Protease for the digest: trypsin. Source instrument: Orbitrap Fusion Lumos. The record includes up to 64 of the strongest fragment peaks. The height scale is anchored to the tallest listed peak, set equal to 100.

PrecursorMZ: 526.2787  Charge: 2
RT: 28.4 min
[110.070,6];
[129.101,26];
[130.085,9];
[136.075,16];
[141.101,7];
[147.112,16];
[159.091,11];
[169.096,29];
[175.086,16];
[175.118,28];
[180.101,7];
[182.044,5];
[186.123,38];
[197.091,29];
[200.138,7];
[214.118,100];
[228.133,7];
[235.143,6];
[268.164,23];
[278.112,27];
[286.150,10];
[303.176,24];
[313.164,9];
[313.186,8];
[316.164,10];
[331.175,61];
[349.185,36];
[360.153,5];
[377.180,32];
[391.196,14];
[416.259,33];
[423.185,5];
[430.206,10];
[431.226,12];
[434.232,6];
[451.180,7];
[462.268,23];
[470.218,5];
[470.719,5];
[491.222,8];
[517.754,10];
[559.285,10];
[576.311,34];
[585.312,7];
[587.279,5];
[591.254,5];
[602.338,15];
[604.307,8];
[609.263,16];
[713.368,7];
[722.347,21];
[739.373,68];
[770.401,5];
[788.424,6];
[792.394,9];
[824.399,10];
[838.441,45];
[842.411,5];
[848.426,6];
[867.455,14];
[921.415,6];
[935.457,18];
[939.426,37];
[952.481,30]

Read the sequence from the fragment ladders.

Precursor: m/z 526.2787; charge: 2+; neutral mass: 1050.543 Da.

y ions read from the C-terminal end; the starting point is water plus a proton (19.018):
y1 147.112: +128.094 = K
y ion 349.185: +202.073 = perhaps A + M, or D + S (order unknown)
y ion 462.268: +113.083 = L/I
y ion 576.311: +114.043 = N
y ion 739.373: +163.062 = Y
y ion 838.441: +99.068 = V
y ion 952.481: +114.040 = N
Step from the last y ion to MH+: 99.07 = V

Starting from a proton (1.007), the b series reads from the N-terminus:
b2 214.118: +213.111 = perhaps G + R, or N + V (order unknown)
b3 313.186: +99.068 = V

From these steps alone: VNVYNL{202.073}K. Leu and Ile weigh the same, so both are written L.

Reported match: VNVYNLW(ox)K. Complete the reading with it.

The gap of 202.073 is W(ox), calculated 202.074.
Its calculated mass is 1050.550 Da, and the precursor gives 1050.543.

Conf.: 90%
Fragment ions:
129.101: y1-H2O
130.085: y1-NH3
136.075: immonium Y
147.112: y1
159.091: immonium W
186.123: a2
197.091: b2-NH3
200.138: int. NL-CO
214.118: b2
228.133: int. NL
278.112: int. YN
313.186: b3
316.164: int. LW(ox)
331.175: y2-H2O
349.185: y2
377.180: int. NVY
391.196: int. YNL
430.206: int. NLW(ox)
462.268: y3
491.222: int. NVYN
559.285: y4-NH3
576.311: y4
722.347: y5-NH3
739.373: y5
838.441: y6
935.457: y7-NH3
952.481: y7